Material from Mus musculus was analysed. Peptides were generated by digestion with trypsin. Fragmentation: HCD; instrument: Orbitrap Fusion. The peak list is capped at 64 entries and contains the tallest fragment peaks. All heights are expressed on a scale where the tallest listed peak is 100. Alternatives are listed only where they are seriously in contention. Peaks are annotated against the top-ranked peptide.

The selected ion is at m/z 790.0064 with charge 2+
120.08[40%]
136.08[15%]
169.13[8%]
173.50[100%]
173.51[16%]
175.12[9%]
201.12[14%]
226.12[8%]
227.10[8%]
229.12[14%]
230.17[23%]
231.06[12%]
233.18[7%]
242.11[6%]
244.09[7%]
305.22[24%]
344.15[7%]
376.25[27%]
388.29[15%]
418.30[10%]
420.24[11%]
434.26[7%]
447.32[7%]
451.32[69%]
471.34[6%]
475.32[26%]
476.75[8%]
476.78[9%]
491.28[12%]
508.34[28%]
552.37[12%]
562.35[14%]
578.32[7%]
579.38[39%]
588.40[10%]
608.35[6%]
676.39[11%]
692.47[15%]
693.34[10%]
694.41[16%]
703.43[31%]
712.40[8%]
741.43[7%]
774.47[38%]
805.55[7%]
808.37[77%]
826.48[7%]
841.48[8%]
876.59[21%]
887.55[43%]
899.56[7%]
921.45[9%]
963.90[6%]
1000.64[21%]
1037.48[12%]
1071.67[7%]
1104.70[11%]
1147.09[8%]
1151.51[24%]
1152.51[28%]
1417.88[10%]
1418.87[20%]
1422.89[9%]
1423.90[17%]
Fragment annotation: y1+ 451.32, y2+ 508.34, y3+ 579.38, y4+ 692.47, y5+ 805.55, y6+ 876.59, y8+ 1104.70, b1+ 376.25, b2+ 475.32, b3+ 588.40, b4+ 703.43, b5+ 774.47, b6+ 887.55, b7+ 1000.64, b8+ 1071.67, y3-NH3+ 562.35, a2+ 447.32, intact tag 305.22
Peptide: [TMTpro]-AVLDALLAGK[TMTpro]
Posterior probability: 0.99
Mods: a TMTpro tag on the N-terminus and a TMTpro tag on K10; Elemental formula: C60[13C]14H129N13[15N]4O19; Monoisotopic mass: 1578.0002 Da; Error: -1.2 ppm; Bond coverage: 9 of 9; Source protein: Microtubule-associated protein 1S (Map1s, Q8C052); Organism: Mus musculus; Residues the ladder does not order: none